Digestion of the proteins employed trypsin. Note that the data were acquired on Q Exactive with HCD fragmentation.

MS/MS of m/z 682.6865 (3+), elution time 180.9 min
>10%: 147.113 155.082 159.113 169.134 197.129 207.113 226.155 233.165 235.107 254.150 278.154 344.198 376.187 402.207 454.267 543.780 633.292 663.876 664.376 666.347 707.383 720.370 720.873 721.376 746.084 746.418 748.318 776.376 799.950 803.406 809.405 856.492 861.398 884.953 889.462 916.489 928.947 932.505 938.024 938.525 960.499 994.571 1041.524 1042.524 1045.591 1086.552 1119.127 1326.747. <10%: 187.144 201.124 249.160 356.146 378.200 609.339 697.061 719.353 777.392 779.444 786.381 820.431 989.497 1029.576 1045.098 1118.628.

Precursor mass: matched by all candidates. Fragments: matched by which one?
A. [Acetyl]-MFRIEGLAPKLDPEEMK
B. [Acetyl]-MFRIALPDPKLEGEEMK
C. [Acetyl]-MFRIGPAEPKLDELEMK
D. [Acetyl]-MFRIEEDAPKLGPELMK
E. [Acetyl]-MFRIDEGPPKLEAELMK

Answer: A
Ion matches (b and y): 15 for A, 4 for B, 5 for C, 4 for D and 4 for E.

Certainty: high, 99%
Fragment annotation: {"y1": 147.113, "y2": 278.154, "int PEE": 356.146, "int PKLD": 454.267, "y9^2": 543.780, "y5": 633.292, "b12^2": 707.383, "b5": 719.353, "y6": 748.318, "b6": 776.376, "b14^2": 820.431, "y7": 861.398, "b15^2": 884.953, "b7": 889.462, "a8": 932.505, "b8": 960.499, "y8": 989.497, "y9": 1086.552}
Likely also present: AYGPVFTLYLGSKPTVILHGYEAVK (4+), giving b2 235.107, y6 666.347, y7 803.406, y8 916.489, y9 1029.576, y12 1326.747